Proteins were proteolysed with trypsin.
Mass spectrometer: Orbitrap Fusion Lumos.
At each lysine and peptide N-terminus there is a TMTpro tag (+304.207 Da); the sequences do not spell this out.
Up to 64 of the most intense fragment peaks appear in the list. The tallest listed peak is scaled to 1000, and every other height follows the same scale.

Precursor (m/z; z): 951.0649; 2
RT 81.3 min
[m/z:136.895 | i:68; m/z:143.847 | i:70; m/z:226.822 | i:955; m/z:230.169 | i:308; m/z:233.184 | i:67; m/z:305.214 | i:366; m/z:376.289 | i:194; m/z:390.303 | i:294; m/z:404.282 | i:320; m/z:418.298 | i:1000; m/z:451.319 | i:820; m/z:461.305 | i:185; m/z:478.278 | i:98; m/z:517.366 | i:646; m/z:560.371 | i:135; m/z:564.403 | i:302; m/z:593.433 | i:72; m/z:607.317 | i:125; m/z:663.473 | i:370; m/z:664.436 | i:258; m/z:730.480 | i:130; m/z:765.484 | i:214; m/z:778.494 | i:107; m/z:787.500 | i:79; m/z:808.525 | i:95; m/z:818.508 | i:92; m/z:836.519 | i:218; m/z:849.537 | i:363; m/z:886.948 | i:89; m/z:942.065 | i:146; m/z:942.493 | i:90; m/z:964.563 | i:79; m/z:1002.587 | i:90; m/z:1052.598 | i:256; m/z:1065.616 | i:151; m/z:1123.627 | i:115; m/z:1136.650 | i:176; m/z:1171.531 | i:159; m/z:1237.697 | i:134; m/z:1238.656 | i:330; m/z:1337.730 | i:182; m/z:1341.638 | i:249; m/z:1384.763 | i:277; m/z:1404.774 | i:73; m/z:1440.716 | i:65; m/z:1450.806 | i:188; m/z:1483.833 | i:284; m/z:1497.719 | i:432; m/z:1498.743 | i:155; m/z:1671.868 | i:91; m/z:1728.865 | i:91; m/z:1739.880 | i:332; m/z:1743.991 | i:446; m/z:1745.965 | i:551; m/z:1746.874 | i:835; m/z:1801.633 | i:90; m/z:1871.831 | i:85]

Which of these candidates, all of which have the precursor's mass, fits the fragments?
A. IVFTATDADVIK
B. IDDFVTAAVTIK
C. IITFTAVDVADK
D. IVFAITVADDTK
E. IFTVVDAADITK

Which one? A, IVFTATDADVIK. Tally of matched b and y ions: 21 for A, 6 for B, 4 for C, 8 for D and 6 for E.

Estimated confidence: very high, 99%
Fragment annotation:
tag ion 305.214
a1 390.303
b1 418.298
y1 451.319
b2 517.366
y2 564.403
y3 663.473
b3 664.436
b4 765.484
y4 778.494
a5 808.525
b5-H2O 818.508
b5 836.519
y5 849.537
precursor-H2O²⁺ 942.065
y6 964.563
b7 1052.598
y7 1065.616
b8 1123.627
y8 1136.650
y9 1237.697
b9 1238.656
b10 1337.730
y10 1384.763
b11 1450.806
y11 1483.833